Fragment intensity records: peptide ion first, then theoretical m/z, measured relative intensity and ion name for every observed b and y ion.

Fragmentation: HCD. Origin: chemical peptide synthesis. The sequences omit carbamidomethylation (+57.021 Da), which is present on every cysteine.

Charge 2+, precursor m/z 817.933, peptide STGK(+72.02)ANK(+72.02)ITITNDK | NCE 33
Masse 147.11, Int. 0.11 [y1]; Masse 189.09, Int. 0.16 [b2];
Masse 246.11, Int. 0.01 [b3]; Masse 262.14, Int. 0.21 [y2];
Masse 376.18, Int. 0.33 [y3]; Masse 416.21, Int. 0.02 [b7++];
Masse 446.22, Int. 0.18 [b4]; Masse 477.23, Int. 1.00 [y4];
Masse 517.26, Int. 0.10 [b5]; Masse 590.31, Int. 0.37 [y5];
Masse 631.30, Int. 0.07 [b6]; Masse 687.37, Int. 0.01 [b12++];
Masse 691.36, Int. 1.00 [y6]; Masse 723.89, Int. 0.01 [y12++];
Masse 804.45, Int. 0.57 [y7]; Masse 831.42, Int. 0.11 [b7];
Masse 944.50, Int. 0.04 [b8]; Masse 1004.56, Int. 0.30 [y8];
Masse 1045.55, Int. 0.02 [b9]; Masse 1118.61, Int. 0.62 [y9];
Masse 1189.64, Int. 0.85 [y10]; Masse 1389.76, Int. 0.04 [y11];
Masse 1446.78, Int. 0.12 [y12]

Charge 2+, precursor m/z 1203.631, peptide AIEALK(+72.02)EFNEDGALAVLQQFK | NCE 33
Masse 147.11, Int. 0.07 [y1]; Masse 185.13, Int. 0.50 [b2];
Masse 294.18, Int. 0.22 [y2]; Masse 314.17, Int. 0.70 [b3];
Masse 385.21, Int. 0.97 [b4]; Masse 422.24, Int. 0.27 [y3];
Masse 498.29, Int. 0.26 [b5]; Masse 550.30, Int. 0.37 [y4];
Masse 663.38, Int. 1.00 [y5]; Masse 695.33, Int. 0.01 [b12++];
Masse 698.41, Int. 0.19 [b6]; Masse 762.45, Int. 0.47 [y6];
Masse 790.41, Int. 0.03 [y14++]; Masse 827.45, Int. 0.12 [b7];
Masse 833.49, Int. 0.51 [y7]; Masse 946.57, Int. 0.31 [y8];
Masse 974.52, Int. 0.05 [b8]; Masse 1017.61, Int. 0.09 [y9];
Masse 1074.63, Int. 0.47 [y10]; Masse 1088.56, Int. 0.01 [b9];
Masse 1189.66, Int. 0.31 [y11]; Masse 1217.60, Int. 0.05 [b10];
Masse 1318.70, Int. 0.21 [y12]; Masse 1332.63, Int. 0.01 [b11];
Masse 1389.65, Int. 0.02 [b12]; Masse 1432.74, Int. 0.33 [y13];
Masse 1460.69, Int. 0.03 [b13]; Masse 1579.81, Int. 0.34 [y14];
Masse 1708.85, Int. 0.30 [y15]; Masse 1908.97, Int. 0.11 [y16]

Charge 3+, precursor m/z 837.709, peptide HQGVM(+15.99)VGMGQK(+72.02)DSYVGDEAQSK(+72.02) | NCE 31
Masse 110.07, Int. 0.13 [y1++]; Masse 266.12, Int. 0.14 [b2];
Masse 285.13, Int. 0.02 [b5++]; Masse 363.17, Int. 0.14 [b7++];
Masse 375.17, Int. 0.02 [y6++]; Masse 422.21, Int. 0.20 [b4];
Masse 453.21, Int. 0.04 [y8++]; Masse 521.23, Int. 0.04 [b10++];
Masse 569.25, Int. 0.17 [b5]; Masse 621.29, Int. 0.17 [b11++];
Masse 634.30, Int. 0.13 [y5]; Masse 668.32, Int. 0.24 [b6];
Masse 678.81, Int. 0.02 [b12++]; Masse 722.32, Int. 0.05 [b13++];
Masse 725.34, Int. 0.12 [b7]; Masse 749.33, Int. 0.11 [y6];
Masse 806.35, Int. 1.00 [y7]; Masse 828.37, Int. 0.04 [y14++];
Masse 853.39, Int. 0.03 [b15++]; Masse 856.38, Int. 0.27 [b8];
Masse 905.42, Int. 0.38 [y8]; Masse 913.40, Int. 0.05 [b9];
Masse 971.94, Int. 0.01 [y17++]; Masse 1041.46, Int. 0.18 [b10];
Masse 1045.46, Int. 0.02 [y18++]; Masse 1068.48, Int. 0.24 [y9];
Masse 1123.50, Int. 0.03 [y20++]; Masse 1155.52, Int. 0.18 [y10];
Masse 1241.58, Int. 0.01 [b11]; Masse 1270.54, Int. 0.22 [y11];
Masse 1356.60, Int. 0.02 [b12]; Masse 1443.64, Int. 0.01 [b13];
Masse 1470.66, Int. 0.03 [y12]; Masse 1598.72, Int. 0.01 [y13];
Masse 1655.74, Int. 0.01 [y14]; Masse 1877.82, Int. 0.01 [b17]

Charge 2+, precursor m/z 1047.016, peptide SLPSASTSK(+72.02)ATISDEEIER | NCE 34
Masse 175.12, Int. 0.28 [y1]; Masse 201.12, Int. 0.07 [b2];
Masse 298.18, Int. 0.03 [b3]; Masse 304.16, Int. 0.08 [y2];
Masse 385.21, Int. 0.02 [b4]; Masse 417.25, Int. 0.16 [y3];
Masse 456.25, Int. 0.07 [b5]; Masse 543.28, Int. 0.03 [b6];
Masse 546.29, Int. 0.15 [y4]; Masse 675.33, Int. 0.45 [y5];
Masse 731.36, Int. 0.05 [b8]; Masse 790.36, Int. 0.16 [y6];
Masse 877.39, Int. 0.68 [y7]; Masse 895.44, Int. 0.02 [b17++];
Masse 946.96, Int. 0.13 [y17++]; Masse 990.47, Int. 0.35 [y8];
Masse 1091.52, Int. 0.78 [y9]; Masse 1162.56, Int. 1.00 [y10];
Masse 1362.67, Int. 0.43 [y11]; Masse 1449.71, Int. 0.62 [y12];
Masse 1550.75, Int. 0.35 [y13]; Masse 1637.79, Int. 0.42 [y14];
Masse 1708.82, Int. 0.14 [y15]; Masse 1795.86, Int. 0.09 [y16];
Masse 1892.91, Int. 0.07 [y17]

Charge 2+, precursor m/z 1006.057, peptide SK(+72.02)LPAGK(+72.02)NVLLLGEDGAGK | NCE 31
Masse 147.11, Int. 0.06 [y1]; Masse 204.13, Int. 0.08 [y2];
Masse 275.17, Int. 0.02 [y3]; Masse 288.16, Int. 1.00 [b2];
Masse 332.19, Int. 0.11 [y4]; Masse 401.24, Int. 0.57 [b3];
Masse 447.22, Int. 0.06 [y5]; Masse 498.29, Int. 0.03 [b4];
Masse 569.33, Int. 0.03 [b5]; Masse 576.26, Int. 0.02 [y6];
Masse 576.83, Int. 0.01 [b10++]; Masse 593.33, Int. 0.01 [y12++];
Masse 633.28, Int. 0.29 [y7]; Masse 693.39, Int. 0.01 [y13++];
Masse 746.37, Int. 0.17 [y8]; Masse 757.41, Int. 0.02 [y15++];
Masse 805.94, Int. 0.59 [y16++]; Masse 826.47, Int. 0.04 [b7];
Masse 859.45, Int. 0.14 [y9]; Masse 862.48, Int. 0.17 [y17++];
Masse 940.51, Int. 0.01 [b8]; Masse 972.54, Int. 0.14 [y10];
Masse 1039.58, Int. 0.04 [b9]; Masse 1071.60, Int. 0.04 [y11];
Masse 1152.66, Int. 0.02 [b10]; Masse 1185.65, Int. 0.11 [y12];
Masse 1265.75, Int. 0.01 [b11]; Masse 1378.83, Int. 0.01 [b12];
Masse 1385.76, Int. 0.02 [y13]; Masse 1442.78, Int. 0.10 [y14];
Masse 1513.82, Int. 0.04 [y15]; Masse 1610.87, Int. 0.38 [y16];
Masse 1723.96, Int. 0.02 [y17]; Masse 1736.94, Int. 0.01 [b16];
Masse 1807.98, Int. 0.01 [b17]

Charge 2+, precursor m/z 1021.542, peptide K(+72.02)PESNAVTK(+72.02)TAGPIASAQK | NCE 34
Masse 147.11, Int. 0.13 [y1]; Masse 275.17, Int. 0.25 [y2];
Masse 298.18, Int. 0.61 [b2]; Masse 346.21, Int. 0.38 [y3];
Masse 427.22, Int. 1.00 [b3]; Masse 433.24, Int. 0.68 [y4];
Masse 504.28, Int. 0.75 [y5]; Masse 514.25, Int. 0.19 [b4];
Masse 617.36, Int. 0.07 [y6]; Masse 628.29, Int. 0.29 [b5];
Masse 664.84, Int. 0.06 [b12++]; Masse 699.33, Int. 0.47 [b6];
Masse 714.41, Int. 0.47 [y7]; Masse 771.44, Int. 0.90 [y8];
Masse 798.40, Int. 0.26 [b7]; Masse 842.47, Int. 0.48 [y9];
Masse 899.45, Int. 0.13 [b8]; Masse 943.52, Int. 0.73 [y10];
Masse 1099.56, Int. 0.08 [b9]; Masse 1143.64, Int. 0.40 [y11];
Masse 1244.68, Int. 0.92 [y12]; Masse 1271.65, Int. 0.05 [b11];
Masse 1328.67, Int. 0.05 [b12]; Masse 1343.75, Int. 0.35 [y13];
Masse 1414.79, Int. 0.21 [y14]; Masse 1528.83, Int. 0.07 [y15];
Masse 1615.86, Int. 0.17 [y16]; Masse 1744.91, Int. 0.07 [y17]

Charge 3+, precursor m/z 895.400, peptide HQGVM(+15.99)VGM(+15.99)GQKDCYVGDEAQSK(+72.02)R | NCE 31
Masse 175.12, Int. 0.42 [y1]; Masse 266.12, Int. 0.22 [b2];
Masse 363.17, Int. 0.05 [b7++]; Masse 375.24, Int. 0.07 [y2];
Masse 422.21, Int. 0.18 [b4]; Masse 436.69, Int. 0.01 [b8++];
Masse 462.27, Int. 0.19 [y3]; Masse 465.20, Int. 0.07 [b9++];
Masse 481.73, Int. 0.03 [y8++]; Masse 529.23, Int. 0.04 [b10++];
Masse 531.26, Int. 0.04 [y9++]; Masse 569.25, Int. 0.10 [b5];
Masse 590.33, Int. 0.20 [y4]; Masse 661.36, Int. 0.20 [y5];
Masse 668.32, Int. 0.23 [b6]; Masse 725.34, Int. 0.03 [b7];
Masse 750.33, Int. 0.03 [y12++]; Masse 790.41, Int. 0.13 [y6];
Masse 861.87, Int. 0.05 [b15++]; Masse 872.38, Int. 0.11 [b8];
Masse 905.43, Int. 0.19 [y7]; Masse 906.91, Int. 0.73 [y15++];
Masse 962.45, Int. 1.00 [y8]; Masse 1008.94, Int. 0.02 [y17++];
Masse 1057.46, Int. 0.18 [b10]; Masse 1061.52, Int. 0.36 [y9];
Masse 1224.59, Int. 0.08 [y10]

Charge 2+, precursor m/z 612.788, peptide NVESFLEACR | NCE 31
Masse 175.12, Int. 0.16 [y1]; Masse 214.12, Int. 0.49 [b2];
Masse 335.15, Int. 0.08 [y2]; Masse 343.16, Int. 0.14 [b3];
Masse 406.19, Int. 0.27 [y3]; Masse 430.19, Int. 0.12 [b4];
Masse 535.23, Int. 0.38 [y4]; Masse 577.26, Int. 0.03 [b5];
Masse 648.31, Int. 0.23 [y5]; Masse 690.35, Int. 0.01 [b6];
Masse 795.38, Int. 0.18 [y6]; Masse 882.41, Int. 0.59 [y7];
Masse 1011.46, Int. 1.00 [y8]; Masse 1110.52, Int. 0.01 [y9]